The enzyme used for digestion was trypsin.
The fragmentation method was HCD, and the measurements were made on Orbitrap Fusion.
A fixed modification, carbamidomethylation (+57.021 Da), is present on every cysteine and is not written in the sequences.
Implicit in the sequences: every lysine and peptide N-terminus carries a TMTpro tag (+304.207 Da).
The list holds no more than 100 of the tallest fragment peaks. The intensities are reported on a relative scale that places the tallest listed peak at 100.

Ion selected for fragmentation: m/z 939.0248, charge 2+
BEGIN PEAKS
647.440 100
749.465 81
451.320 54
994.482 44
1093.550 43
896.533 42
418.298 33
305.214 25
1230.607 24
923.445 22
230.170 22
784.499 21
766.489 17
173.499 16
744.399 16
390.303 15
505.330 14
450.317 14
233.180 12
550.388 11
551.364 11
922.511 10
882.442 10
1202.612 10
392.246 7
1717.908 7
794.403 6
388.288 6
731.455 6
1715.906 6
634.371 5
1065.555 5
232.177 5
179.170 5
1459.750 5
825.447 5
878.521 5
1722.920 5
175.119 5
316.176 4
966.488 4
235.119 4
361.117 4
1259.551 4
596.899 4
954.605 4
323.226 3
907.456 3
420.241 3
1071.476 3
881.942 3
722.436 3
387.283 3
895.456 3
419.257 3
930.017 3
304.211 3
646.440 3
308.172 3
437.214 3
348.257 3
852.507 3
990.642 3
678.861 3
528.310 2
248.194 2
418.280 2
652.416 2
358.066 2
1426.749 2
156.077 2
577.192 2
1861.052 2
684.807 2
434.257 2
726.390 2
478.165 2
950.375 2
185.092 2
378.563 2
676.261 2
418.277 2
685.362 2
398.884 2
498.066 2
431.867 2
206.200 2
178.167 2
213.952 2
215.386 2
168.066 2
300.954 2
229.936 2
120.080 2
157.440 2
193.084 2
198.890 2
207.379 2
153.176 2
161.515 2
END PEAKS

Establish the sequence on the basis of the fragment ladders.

Precursor (2+) at m/z 939.0248: neutral mass 1876.035 Da.

Starting from water plus a proton (19.018), the y series reads from the C-terminus:
y1 451.320: +432.302 = K(+304.21)
y2 550.388: +99.068 = V
y3 647.440: +97.052 = P
y4 784.499: +137.059 = H
y6 954.605: +170.106 = a gap that could be A + V, or G + L/I
y(n) 1459.750: +505.145 = an open gap
Whole peptide (MH+) minus the last y ion: 417.29 = L/I with the terminal +304.21

Starting from a proton (1.007), the b series reads from the N-terminus:
b1 418.298: +417.291 = L/I with the terminal +304.21
b2 505.330: +87.032 = S
b3 634.371: +129.041 = E
b4 794.403: +160.032 = C(+57.02)
b5 923.445: +129.042 = E
b6 994.482: +71.037 = A
b7 1093.550: +99.068 = V
b8 1230.607: +137.057 = H
What is left from the last b ion to MH+ less water: 628.42 = an open gap

ISECEAVHPVK, calculated mass 1876.037 Da, is the peptide that was matched. The masses do not tell L from I, so that choice is not read from the ladders.

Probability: 99%
Peak labels: 235.119 -> internal-HP | 305.214 -> cleaved tag | 308.172 -> internal-AVH | 361.117 -> internal-CEA | 390.303 -> a1 | 418.298 -> b1 | 437.214 -> internal-EAVH | 451.320 -> y1 | 505.330 -> b2 | 550.388 -> y2 | 634.371 -> b3 | 647.440 -> y3 | 766.489 -> y4-H2O | 784.499 -> y4 | 794.403 -> b4 | 895.456 -> a5 | 923.445 -> b5 | 930.017 -> prec-H2O++ | 954.605 -> y6 | 966.488 -> a6 | 994.482 -> b6 | 1065.555 -> a7 | 1093.550 -> b7 | 1202.612 -> a8 | 1230.607 -> b8 | 1459.750 -> y10